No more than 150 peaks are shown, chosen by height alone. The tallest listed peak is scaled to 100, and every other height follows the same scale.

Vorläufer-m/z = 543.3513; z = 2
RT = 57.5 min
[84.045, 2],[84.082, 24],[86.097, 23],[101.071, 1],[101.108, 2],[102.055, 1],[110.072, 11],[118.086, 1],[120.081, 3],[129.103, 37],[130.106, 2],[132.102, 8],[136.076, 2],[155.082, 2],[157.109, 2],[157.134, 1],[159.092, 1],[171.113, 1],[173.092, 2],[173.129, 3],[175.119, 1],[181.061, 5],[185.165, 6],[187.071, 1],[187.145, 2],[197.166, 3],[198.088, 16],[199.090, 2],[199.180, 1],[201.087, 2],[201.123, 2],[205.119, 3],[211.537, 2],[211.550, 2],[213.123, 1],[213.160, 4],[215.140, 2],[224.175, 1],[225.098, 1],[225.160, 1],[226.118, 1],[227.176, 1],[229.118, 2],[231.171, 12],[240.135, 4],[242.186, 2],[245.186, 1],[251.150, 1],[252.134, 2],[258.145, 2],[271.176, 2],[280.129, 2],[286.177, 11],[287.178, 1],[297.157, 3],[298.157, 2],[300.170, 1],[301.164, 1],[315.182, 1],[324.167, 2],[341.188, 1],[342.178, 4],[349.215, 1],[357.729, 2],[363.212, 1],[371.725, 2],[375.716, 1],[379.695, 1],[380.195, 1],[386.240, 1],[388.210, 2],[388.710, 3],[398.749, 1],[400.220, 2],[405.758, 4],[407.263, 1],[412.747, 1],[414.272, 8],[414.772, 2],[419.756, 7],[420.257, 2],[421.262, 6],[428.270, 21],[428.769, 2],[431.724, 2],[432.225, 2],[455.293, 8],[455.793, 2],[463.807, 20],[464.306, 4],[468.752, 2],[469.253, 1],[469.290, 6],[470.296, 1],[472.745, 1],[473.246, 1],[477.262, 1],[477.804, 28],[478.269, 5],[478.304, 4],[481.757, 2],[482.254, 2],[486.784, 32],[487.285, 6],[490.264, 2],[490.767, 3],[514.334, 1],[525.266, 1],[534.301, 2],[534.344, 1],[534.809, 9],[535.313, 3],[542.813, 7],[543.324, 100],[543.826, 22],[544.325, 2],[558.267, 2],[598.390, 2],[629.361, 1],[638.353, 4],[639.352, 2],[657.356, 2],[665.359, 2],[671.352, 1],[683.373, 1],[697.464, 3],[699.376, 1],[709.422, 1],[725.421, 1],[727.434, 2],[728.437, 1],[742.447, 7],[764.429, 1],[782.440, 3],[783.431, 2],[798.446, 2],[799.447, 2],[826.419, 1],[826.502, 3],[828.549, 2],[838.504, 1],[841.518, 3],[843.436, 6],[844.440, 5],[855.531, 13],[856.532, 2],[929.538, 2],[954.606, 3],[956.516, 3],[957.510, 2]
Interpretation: KEKKDILVL
Assignment confidence: secure, 98%
Runners-up: none
Mods: none
Formula: C50H92N12O14
Monoisotopic mass: 1084.6856 Da
Mass error: +2.3 ppm
Matched intensity: 27%
Precursor neutral mass: 1084.688 Da
Residues whose order the peaks leave open: K1-E2
Explained peaks: y1 at 132.102; y2 at 231.171; y7 at 828.549; b2 at 258.145; b3 at 386.240; b4 at 514.334; b5 at 629.361; b5(2+) at 315.182; b6 at 742.447; b6(2+) at 371.725; b7 at 855.531; b7(2+) at 428.270; b8 at 954.606; b8(2+) at 477.804; y2-H2O at 213.160; b2-H2O at 240.135; b6-NH3 at 725.421; b6-NH3(2+) at 363.212; b7-NH3 at 838.504; b7-NH3(2+) at 419.756; b8-NH3(2+) at 469.290; a1 at 101.108; prec-H2O(2+) at 534.344; internal KDIL at 470.296; E-H2O immonium at 84.045; K-NH3 immonium at 84.082; L/I immonium at 86.097; E immonium at 102.055; b7-NH3(2+)+i at 420.257; b7(2+)+i at 428.769; b8(2+)+i at 478.304; b7+i at 856.532

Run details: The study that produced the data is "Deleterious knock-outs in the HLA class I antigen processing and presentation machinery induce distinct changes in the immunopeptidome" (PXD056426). Sample origin: Homo sapiens. Proteolytic digestion was not part of the sample preparation. Data were collected with HCD fragmentation on Q Exactive HF.